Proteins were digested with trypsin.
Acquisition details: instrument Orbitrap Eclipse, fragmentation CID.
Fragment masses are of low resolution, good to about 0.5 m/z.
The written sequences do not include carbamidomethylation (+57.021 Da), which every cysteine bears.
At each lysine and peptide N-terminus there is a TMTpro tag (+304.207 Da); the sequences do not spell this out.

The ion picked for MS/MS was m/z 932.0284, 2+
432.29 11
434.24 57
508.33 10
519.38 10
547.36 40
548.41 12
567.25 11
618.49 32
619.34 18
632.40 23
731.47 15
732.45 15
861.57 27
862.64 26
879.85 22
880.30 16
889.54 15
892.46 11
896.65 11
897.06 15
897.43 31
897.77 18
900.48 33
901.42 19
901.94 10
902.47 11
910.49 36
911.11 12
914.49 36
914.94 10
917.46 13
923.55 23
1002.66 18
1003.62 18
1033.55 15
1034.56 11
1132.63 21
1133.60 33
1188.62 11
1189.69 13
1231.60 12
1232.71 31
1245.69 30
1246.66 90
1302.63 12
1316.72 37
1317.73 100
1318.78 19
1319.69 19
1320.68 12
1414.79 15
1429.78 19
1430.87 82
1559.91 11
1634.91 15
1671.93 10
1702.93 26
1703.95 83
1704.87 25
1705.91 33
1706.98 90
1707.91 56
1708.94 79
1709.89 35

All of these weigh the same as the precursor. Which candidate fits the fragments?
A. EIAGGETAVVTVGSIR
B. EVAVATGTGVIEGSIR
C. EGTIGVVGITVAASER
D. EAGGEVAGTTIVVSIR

A
Matched b and y ions per candidate: 17 for A, 6 for B, 7 for C and 4 for D.

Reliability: almost certain, 99%
Fragment ions: 432.29 -> y4; 632.40 -> y6; 731.47 -> y7; 1002.66 -> y10; 1188.62 -> y12; 1245.69 -> y13; 1316.72 -> y14; 1429.78 -> y15; 434.24 -> b1; 547.36 -> b2; 618.49 -> b3; 732.45 -> b5; 861.57 -> b6; 1033.55 -> b8; 1132.63 -> b9; 1231.60 -> b10; 519.38 -> a2; 548.41 -> b2 M+1; 1034.56 -> b8 M+1